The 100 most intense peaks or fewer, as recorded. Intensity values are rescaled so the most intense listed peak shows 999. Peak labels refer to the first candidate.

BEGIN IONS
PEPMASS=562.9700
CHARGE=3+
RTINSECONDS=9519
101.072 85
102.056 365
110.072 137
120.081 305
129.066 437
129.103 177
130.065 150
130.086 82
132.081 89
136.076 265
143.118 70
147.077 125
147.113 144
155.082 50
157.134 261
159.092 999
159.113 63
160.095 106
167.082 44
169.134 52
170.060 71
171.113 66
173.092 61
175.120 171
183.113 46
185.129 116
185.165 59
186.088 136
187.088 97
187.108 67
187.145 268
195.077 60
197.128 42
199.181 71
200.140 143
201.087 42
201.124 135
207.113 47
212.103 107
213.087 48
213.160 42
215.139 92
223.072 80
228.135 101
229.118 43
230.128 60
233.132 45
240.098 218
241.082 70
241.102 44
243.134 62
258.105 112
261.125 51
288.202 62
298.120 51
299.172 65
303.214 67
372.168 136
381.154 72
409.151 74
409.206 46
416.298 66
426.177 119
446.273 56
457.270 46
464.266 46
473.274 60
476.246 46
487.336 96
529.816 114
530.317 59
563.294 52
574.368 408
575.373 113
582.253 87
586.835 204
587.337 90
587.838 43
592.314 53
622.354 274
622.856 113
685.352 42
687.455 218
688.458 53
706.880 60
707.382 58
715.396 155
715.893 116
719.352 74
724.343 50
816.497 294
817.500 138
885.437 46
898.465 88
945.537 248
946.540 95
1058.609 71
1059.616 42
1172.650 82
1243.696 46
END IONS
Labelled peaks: y1 +K = 147.113; y2 +R = 303.214; y3 +I = 416.298; y4 +A = 487.336; y5 +S = 574.368; y6 +L = 687.455; y7 +Q[+0.9840] = 816.497; y8 +E = 945.537; y8++ = 473.274; y9 +L = 1058.609; y9++ = 529.816; y10 +N = 1172.650; y10++ = 586.835; y11 +A = 1243.696; y11++ = 622.354; y12++ +W = 715.396; b2 +EQ = 258.105; y1-H2O = 129.103; y1-NH3 = 130.086; y3-NH3++ = 200.140; y8-H2O++ = 464.266; y12-NH3++ = 706.880; b2-H2O = 240.098; b2-NH3 = 241.082; b3-H2O = 426.177; b6-H2O = 724.343; a1 = 102.056; internal AI-CO = 157.134; internal LS-H2O = 183.113; internal AI = 185.129; internal AN = 186.088; internal LS = 201.124; internal LE-CO = 215.139; internal NL = 228.135; internal LE = 243.134; internal ANL = 299.172; internal WAN = 372.168; Q immonium = 101.072; W immonium = 159.092; W immonium isotope = 160.095; b2-H2O isotope = 241.102; y9++ isotope = 530.317; y5 isotope = 575.373; y10++ isotope = 587.337; y10++ 2nd isotope = 587.838; y11++ isotope = 622.856; y6 isotope = 688.458; y12-NH3++ isotope = 707.382; y12++ isotope = 715.893; y7 isotope = 817.500; y8 isotope = 946.540; y9 isotope = 1059.616
Putative peptide: EQWANLEQ[+0.9840]LSAIRK
How sure: 90%
Mods: deamidation on Q8
Elemental formula: C74H119N21O24
Calculated monoisotopic mass: 1685.8737 Da
Precursor error: +8.6 ppm
Explained intensity: 63%
Protein match: Spectrin beta chain, non-erythrocytic 1 (SPTBN1, Q01082)
Position in protein: 724-737
Species: Homo sapiens

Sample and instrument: The sample material stems from Homo sapiens. The sample: material: cells; extract: HLA class I bound peptides (immunoprecipitation); fraction: SCX fraction 2. Fragmentation was done with HCD.